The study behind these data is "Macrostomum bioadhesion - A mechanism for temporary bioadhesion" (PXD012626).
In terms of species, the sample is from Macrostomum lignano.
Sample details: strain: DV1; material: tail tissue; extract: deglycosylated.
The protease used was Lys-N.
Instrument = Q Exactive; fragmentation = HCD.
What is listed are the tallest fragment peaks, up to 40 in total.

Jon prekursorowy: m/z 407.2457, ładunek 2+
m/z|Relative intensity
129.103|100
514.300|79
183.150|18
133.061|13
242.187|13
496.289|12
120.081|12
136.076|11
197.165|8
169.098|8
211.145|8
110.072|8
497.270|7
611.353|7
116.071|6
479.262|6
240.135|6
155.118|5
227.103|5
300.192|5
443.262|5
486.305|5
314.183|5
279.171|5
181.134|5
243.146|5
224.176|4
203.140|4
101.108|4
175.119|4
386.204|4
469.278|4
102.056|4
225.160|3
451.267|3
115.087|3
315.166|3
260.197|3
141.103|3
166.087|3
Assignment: KNSLAPIA
How sure: 99%
Competing matches: none
Molecular formula: C36H64N10O11 | Calculated monoisotopic mass: 812.4756 Da | Error: +1.5 ppm | Intensity explained: 34% | Cleavages seen: 4 of 7 | Measured neutral mass: 812.477 Da
Explained peaks: 101.108: a1; 203.140: y2; 243.146: b2; 300.192: y3; 315.166: internal NSL; 386.204: internal NSLA; 443.262: b4; 486.305: a5; 496.289: b5-H2O; 497.270: b5-NH3; 514.300: b5; 611.353: b6